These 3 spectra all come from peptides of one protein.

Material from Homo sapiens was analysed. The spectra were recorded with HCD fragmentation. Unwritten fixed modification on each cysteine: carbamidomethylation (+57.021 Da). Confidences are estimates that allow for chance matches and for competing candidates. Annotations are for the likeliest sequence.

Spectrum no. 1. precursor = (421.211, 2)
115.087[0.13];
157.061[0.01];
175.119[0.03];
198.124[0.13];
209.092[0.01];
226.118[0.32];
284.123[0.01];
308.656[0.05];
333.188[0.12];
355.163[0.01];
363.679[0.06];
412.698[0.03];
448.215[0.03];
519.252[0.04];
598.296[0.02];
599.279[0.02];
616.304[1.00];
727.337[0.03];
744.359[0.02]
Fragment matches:
* 175.119 = y1+
* 198.124 = a2+
* 209.092 = b2-NH3+
* 226.118 = b2+
* 284.123 = int(PAD)
* 308.656 = y6++
* 333.188 = y3+
* 355.163 = int(PADA)
* 363.679 = y7-H2O++
* 412.698 = prec-NH3++
* 448.215 = y4+
* 519.252 = y5+
* 598.296 = y6-H2O+
* 599.279 = y6-NH3+
* 616.304 = y6+
* 727.337 = y7-NH3+
* 744.359 = y7+
Proposed sequence: PQPADASR (confidence 0.99)

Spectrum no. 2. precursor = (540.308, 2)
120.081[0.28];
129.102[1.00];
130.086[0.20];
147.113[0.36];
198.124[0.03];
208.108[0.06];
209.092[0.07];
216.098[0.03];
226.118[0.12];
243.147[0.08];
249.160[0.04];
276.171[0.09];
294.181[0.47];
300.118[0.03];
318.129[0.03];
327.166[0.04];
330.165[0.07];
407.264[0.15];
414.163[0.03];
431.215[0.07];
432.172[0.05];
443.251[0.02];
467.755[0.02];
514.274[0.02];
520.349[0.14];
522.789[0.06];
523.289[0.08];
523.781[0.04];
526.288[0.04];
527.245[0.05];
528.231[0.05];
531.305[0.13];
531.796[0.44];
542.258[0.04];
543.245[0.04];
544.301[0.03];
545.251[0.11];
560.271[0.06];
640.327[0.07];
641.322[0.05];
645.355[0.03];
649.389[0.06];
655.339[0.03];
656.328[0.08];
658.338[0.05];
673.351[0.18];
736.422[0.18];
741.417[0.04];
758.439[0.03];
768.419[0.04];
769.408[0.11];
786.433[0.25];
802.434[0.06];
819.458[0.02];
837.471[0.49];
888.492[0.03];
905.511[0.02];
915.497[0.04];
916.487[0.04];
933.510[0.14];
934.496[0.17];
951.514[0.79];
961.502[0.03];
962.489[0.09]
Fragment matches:
* 120.081 = Imm-F
* 129.102 = y1-H2O+
* 130.086 = y1-NH3+
* 147.113 = y1+
* 216.098 = int(NT)
* 226.118 = b2-NH3+
* 243.147 = b2+
* 276.171 = y2-H2O+
* 294.181 = y2+
* 300.118 = int(TSE-H2O)
* 318.129 = int(TSE)
* 327.166 = b3-NH3+
* 330.165 = int(SEL)
* 407.264 = y3+
* 431.215 = int(TSEL)
* 432.172 = int(NTSE)
* 443.251 = int(SELL)
* 520.349 = y4+
* 531.305 = prec-H2O++
* 531.796 = prec-NH3++
* 542.258 = b5-H2O+
* 543.245 = b5-NH3+
* 560.271 = b5+
* 645.355 = a6+
* 649.389 = y5+
* 655.339 = b6-H2O+
* 656.328 = b6-NH3+
* 673.351 = b6+
* 736.422 = y6+
* 758.439 = a7+
* 768.419 = b7-H2O+
* 769.408 = b7-NH3+
* 786.433 = b7+
* 819.458 = y7-H2O+
* 837.471 = y7+
* 905.511 = a8+
* 915.497 = b8-H2O+
* 933.510 = b8+
* 934.496 = y8-NH3+
* 951.514 = y8+
Proposed sequence: KNTSELLFK (confidence 0.99)

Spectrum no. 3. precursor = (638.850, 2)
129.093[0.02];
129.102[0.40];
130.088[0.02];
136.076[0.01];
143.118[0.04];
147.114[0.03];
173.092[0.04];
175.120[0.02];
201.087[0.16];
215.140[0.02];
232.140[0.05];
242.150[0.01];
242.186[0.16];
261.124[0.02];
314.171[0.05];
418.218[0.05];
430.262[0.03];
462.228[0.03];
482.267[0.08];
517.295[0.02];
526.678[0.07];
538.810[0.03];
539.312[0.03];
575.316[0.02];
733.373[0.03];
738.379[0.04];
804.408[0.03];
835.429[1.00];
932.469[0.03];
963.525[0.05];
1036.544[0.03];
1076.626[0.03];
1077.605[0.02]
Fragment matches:
* 136.076 = Imm-Y
* 173.092 = a2+
* 175.120 = y1+
* 201.087 = b2+
* 215.140 = int(IT)
* 232.140 = y2+
* 242.186 = int(LK)
* 261.124 = int(PY)
* 314.171 = b3+
* 418.218 = y7++
* 462.228 = y4+
* 482.267 = y8++
* 538.810 = y9++
* 539.312 = b5+
* 575.316 = y5+
* 738.379 = y6+
* 835.429 = y7+
* 963.525 = y8+
Proposed sequence: AELKPYITEGR (confidence 0.99)

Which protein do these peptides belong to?
Oxidoreductase NAD-binding domain-containing protein 1 (OXNAD1, Q96HP4).

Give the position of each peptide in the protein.
PQPADASR (163-170), KNTSELLFK (217-225), AELKPYITEGR (254-264).

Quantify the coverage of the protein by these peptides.
28 out of 312 residues (9%).